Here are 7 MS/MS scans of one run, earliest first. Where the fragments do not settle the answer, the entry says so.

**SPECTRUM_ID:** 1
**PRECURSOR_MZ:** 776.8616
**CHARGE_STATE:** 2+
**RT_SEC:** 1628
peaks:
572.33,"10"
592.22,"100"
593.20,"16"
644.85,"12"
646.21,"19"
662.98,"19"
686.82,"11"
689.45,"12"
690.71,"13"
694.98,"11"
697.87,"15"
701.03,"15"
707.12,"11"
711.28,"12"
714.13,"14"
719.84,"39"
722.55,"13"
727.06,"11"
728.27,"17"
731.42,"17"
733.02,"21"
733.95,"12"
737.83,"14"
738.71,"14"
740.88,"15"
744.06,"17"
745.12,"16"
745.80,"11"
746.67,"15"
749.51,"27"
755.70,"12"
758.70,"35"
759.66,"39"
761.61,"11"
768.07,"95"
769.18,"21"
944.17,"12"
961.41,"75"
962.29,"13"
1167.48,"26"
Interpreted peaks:
592.22,y(5)
707.12,y(6)
1167.48,y(10)
572.33,b(3)
961.41,b(6)
768.07,prec-H2O++
593.20,y(5) iso1
962.29,b(6) iso1
Sequence: [TMT6plex]-RGENC[Carbamidomethyl]DVAC[Carbamidomethyl]SR, probability 85%
Intensity explained: 39%; Bond coverage: 4 of 10; Observed mass: 1551.709 Da

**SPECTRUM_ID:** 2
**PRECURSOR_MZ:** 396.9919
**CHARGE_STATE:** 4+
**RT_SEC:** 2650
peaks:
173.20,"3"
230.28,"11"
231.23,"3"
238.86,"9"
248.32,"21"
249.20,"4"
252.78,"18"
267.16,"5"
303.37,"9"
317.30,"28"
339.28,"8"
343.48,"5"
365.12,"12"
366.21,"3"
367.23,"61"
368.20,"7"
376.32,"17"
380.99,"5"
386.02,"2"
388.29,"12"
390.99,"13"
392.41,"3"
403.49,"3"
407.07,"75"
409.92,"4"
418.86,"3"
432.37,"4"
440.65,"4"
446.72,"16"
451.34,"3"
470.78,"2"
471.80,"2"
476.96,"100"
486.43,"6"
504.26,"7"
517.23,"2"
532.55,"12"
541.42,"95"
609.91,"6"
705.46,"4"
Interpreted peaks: none made
Sequence: none found
Observed mass: 1583.938 Da

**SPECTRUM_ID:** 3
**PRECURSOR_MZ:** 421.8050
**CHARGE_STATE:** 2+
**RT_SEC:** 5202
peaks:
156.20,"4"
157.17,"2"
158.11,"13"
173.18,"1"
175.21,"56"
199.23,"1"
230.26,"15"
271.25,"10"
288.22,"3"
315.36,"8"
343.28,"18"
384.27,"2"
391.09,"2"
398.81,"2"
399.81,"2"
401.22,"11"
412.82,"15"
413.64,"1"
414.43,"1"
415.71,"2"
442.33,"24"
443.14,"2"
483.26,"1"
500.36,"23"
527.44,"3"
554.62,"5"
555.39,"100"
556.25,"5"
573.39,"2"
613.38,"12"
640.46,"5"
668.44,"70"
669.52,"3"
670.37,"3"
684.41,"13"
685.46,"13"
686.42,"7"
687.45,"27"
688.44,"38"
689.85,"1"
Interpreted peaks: none made
Sequence: no peptide assigned
Observed mass: 841.595 Da

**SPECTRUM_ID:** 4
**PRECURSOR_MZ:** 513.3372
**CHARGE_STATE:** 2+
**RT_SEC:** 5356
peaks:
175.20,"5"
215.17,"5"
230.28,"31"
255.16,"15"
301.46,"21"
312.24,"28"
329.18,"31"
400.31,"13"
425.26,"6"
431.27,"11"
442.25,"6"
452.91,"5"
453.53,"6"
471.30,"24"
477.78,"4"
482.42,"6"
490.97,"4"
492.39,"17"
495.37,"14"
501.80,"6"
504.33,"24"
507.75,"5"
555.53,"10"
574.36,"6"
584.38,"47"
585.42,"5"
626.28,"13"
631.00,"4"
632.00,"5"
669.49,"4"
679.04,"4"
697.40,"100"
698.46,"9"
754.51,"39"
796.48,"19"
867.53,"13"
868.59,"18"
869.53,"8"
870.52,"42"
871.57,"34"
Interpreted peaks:
175.20,y(1)
471.30,y(4)
584.38,y(5)
697.40,y(6)
329.18,b(1)
442.25,b(2)
555.53,b(3)
754.51,b(5)
255.16,y(2)-NH3
504.33,prec-H2O++
585.42,y(5) iso1
698.46,y(6) iso1
Sequence: [TMT6plex]-VLLQAPR, probability 80%
Observed mass: 1024.660 Da

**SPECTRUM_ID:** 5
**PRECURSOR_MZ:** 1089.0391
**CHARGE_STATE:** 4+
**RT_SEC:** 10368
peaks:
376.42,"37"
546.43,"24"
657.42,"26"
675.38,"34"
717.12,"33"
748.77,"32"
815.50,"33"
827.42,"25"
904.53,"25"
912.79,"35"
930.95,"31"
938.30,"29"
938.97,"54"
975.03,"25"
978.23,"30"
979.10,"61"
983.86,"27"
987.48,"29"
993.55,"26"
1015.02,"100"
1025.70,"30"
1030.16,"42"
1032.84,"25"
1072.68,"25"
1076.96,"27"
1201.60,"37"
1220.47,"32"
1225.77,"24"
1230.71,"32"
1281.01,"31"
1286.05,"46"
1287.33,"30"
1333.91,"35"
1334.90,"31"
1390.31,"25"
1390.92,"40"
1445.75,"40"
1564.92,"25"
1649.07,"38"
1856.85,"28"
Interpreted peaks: none made
Sequence: not identified
Observed mass: 4352.127 Da

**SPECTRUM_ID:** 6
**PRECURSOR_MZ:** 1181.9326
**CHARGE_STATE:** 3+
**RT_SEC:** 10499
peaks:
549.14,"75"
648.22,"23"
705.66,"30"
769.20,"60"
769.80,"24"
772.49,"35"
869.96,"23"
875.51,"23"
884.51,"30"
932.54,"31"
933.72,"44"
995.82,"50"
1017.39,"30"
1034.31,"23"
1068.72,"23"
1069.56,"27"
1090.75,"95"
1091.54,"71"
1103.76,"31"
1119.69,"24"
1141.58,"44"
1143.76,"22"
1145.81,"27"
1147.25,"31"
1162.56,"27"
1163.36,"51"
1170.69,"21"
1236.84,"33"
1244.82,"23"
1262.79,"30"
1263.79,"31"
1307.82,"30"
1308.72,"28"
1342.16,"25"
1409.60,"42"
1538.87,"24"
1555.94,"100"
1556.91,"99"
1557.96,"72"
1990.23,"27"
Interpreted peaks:
932.54,y(9)
1090.75,y(11)
1262.79,y(13)
1068.72,y(20)++
1307.82,b(11)
1555.94,b(13)
1141.58,b(19)++
1143.76,y(12)-H2O
1244.82,y(13)-H2O
1145.81,y(22)-H2O++
772.49,b(6)-H2O
1538.87,b(13)-NH3
875.51,y(8) or a(7)
1308.72,b(11) iso1
1556.91,b(13) iso1
Sequence: [TMT6plex]-MPASSSLLGYATFPWDEQATAGTGGGLVFNLR, probability 90%
Intensity explained: 41%; Bond coverage: 6 of 31; Observed mass: 3542.776 Da

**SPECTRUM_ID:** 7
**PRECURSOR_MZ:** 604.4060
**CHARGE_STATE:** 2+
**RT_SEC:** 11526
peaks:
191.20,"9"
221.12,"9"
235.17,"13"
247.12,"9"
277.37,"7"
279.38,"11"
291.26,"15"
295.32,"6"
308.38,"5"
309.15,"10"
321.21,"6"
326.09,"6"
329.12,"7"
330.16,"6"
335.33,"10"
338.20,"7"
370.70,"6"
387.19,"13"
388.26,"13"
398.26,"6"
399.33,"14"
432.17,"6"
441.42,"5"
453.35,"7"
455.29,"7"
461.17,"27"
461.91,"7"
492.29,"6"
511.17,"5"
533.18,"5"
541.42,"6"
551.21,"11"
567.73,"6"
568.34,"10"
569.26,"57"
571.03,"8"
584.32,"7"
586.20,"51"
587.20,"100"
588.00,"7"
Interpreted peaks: none made
Sequence: unknown
Observed mass: 1206.797 Da

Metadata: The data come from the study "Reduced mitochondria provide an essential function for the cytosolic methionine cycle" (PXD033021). The material is from Paratrimastix pyriformis. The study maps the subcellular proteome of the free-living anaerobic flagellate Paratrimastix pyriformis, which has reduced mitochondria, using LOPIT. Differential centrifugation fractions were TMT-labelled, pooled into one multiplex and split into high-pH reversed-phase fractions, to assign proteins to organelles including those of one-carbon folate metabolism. The sample: material: cells; tmt channels: differential centrifugation subcellular fractions (LOPIT). The peptides result from digestion with trypsin. Fragmentation by CID; spectra measured on Orbitrap Fusion. Fragment m/z values are accurate only to about 0.5.